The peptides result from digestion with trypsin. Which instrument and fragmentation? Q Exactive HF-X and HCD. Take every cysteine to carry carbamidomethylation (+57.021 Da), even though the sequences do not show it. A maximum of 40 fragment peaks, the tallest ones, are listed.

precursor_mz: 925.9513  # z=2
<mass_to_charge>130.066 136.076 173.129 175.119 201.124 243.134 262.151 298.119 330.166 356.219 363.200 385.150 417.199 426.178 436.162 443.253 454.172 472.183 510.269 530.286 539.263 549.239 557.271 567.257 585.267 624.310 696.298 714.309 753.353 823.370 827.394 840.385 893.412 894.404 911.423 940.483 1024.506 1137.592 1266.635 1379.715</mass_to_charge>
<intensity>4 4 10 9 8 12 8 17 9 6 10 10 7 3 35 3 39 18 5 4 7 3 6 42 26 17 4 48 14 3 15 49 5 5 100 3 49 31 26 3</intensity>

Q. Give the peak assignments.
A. y(1) = 175.119; y(2) = 262.151; y(3) = 363.200; y(4) = 510.269; y(5) = 624.310; y(6) = 753.353; y(7) = 840.385; y(8) = 911.423; y(9) = 1024.506; y(10) = 1137.592; y(11) = 1266.635; y(12) = 1379.715; b(2) = 298.119; b(3) = 385.150; b(4) = 472.183; b(5) = 585.267; b(6) = 714.309; b(7) = 827.394; b(8) = 940.483; y(8)-H2O = 893.412; y(8)-NH3 = 894.404; b(4)-H2O = 454.172; b(5)-H2O = 567.257; b(6)-H2O = 696.298; a(5) = 557.271; internal SL-CO = 173.129; internal SL = 201.124; internal LE = 243.134; internal SLE = 330.166; internal LEL = 356.219; internal SSLE = 417.199; internal SLEL = 443.253

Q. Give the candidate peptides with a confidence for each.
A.
- [Gln->pyro-Glu]-QWSSLELIASENFTSR (0.99)

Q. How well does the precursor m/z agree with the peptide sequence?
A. Since the calculated m/z is 925.9496, the error works out to +1.8 ppm.